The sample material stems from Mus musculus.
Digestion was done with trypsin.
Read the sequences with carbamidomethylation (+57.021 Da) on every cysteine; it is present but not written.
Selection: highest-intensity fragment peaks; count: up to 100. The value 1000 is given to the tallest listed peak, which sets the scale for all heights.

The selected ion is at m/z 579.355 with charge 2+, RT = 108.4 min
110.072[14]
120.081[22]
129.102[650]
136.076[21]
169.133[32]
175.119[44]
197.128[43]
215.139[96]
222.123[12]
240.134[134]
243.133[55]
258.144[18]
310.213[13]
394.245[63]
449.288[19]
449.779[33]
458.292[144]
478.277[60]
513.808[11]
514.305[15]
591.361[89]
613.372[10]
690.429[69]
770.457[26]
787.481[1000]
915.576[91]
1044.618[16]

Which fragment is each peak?
175.119: y1 +R, 478.277: y4 +GFV, 591.361: y5 +L, 690.429: y6 +V, 787.481: y7 +P, 394.245: y7^2+, 915.576: y8 +K, 458.292: y8^2+, 1044.618: y9 +E, 243.133: b2 +LE, 770.457: y7-NH3, 449.779: y8-NH3^2+, 513.808: y9-H2O^2+, 215.139: a2, 169.133: internal PV-CO, 197.128: internal PV, 240.134: internal EK-H2O, 258.144: internal EK, 310.213: internal PVL, 514.305: internal PVLGF, 613.372: internal PVLGFV, 120.081: Imm-F

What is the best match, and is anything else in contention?
LEKPVLGFVR
Reliability: 0.99

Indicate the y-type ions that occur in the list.
y1, y4, y5, y6, y7, y8 and y9.